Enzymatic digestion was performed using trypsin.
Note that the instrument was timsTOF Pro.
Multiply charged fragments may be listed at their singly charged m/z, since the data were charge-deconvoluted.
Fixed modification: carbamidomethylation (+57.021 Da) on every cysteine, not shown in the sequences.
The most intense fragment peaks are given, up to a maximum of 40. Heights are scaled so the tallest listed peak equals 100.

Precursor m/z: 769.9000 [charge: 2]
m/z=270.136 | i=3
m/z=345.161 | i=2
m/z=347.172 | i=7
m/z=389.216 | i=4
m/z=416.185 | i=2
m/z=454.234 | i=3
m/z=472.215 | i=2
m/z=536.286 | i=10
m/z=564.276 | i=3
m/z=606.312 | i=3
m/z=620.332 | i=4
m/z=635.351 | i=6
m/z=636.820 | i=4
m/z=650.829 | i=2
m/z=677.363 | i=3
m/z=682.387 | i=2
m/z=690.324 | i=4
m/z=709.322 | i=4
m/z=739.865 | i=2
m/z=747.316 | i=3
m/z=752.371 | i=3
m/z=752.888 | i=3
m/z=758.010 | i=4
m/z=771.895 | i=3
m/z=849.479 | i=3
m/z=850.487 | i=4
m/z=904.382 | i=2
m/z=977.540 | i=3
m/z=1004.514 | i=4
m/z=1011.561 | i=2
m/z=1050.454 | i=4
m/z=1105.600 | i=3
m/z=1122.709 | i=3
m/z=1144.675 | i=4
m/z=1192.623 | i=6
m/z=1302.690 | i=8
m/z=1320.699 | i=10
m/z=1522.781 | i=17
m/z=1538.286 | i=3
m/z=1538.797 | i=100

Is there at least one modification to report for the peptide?
Yes. Modification entry: hydroxyisobutyrylation on K7.

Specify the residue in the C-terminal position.
R (arginine).

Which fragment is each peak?
389.216 → y(3)
536.286 → y(4)
635.351 → y(5)
849.479 → y(6)
977.540 → y(7)
1105.600 → y(8)
1192.623 → y(9)
1320.699 → y(10)
347.172 → b(3)
690.324 → b(6)
1302.690 → y(10)-H2O
416.185 → b(4)-H2O
1538.797 → prec
472.215 → internal QSQQ

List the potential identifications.
1) FAQSQQK(+86.04)VFDVR [high]

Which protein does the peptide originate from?
Malectin (Mlec, Q6ZQI3), residues 131 to 142.